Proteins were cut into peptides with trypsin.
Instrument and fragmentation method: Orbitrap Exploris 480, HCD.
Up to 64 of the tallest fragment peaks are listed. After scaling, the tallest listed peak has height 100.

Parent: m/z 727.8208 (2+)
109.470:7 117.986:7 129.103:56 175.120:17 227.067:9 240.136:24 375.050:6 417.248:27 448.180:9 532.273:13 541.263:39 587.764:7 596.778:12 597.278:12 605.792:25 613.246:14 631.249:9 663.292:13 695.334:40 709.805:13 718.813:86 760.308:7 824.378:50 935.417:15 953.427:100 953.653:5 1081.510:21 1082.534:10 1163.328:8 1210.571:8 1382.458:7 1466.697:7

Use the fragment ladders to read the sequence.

With a charge of 2+, the precursor at m/z 727.8208 amounts to 1453.627 Da as a neutral molecule.

In the y series, reading runs from the C-terminus and begins at water plus a proton (19.018):
y1 175.120: +156.102 = R
y3 417.248: +242.128 = a gap that could be E + L/I, or K + N
y4 532.273: +115.025 = D
y5 695.334: +163.061 = Y
y6 824.378: +129.044 = E
y7 953.427: +129.049 = E
y8 1081.510: +128.083 = K
y9 1210.571: +129.061 = E
Difference between MH+ and the last y ion: 244.06 = a gap that could be D + E

b ions: N-terminus first, starting mass one proton (1.007):
b(n) 631.249: +630.242 = a gap that this step does not resolve
b(n) 760.308: +129.059 = E

Putting the steps together: [244.06]EKEEYD[242.128]R. This is not a full sequence.

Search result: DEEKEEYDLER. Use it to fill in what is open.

DE accounts for the 244.06 gap (calc. 244.070).
LE accounts for the 242.128 gap (calc. 242.127).
Its calculated mass is 1453.621 Da, and the precursor gives 1453.627.

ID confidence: 0.98
Assigned peaks: 953.427 y7, 718.813 precursor-H2O++, 824.378 y6, 695.334 y5, 541.263 y8++, 417.248 y3, 605.792 y9++, 1081.510 y8, 175.120 y1, 935.417 y7-H2O, 613.246 b5-H2O, 532.273 y4, 597.278 y9-NH3++, 596.778 y9-H2O++, 227.067 b2-H2O, 631.249 b5, 1210.571 y9, 760.308 b6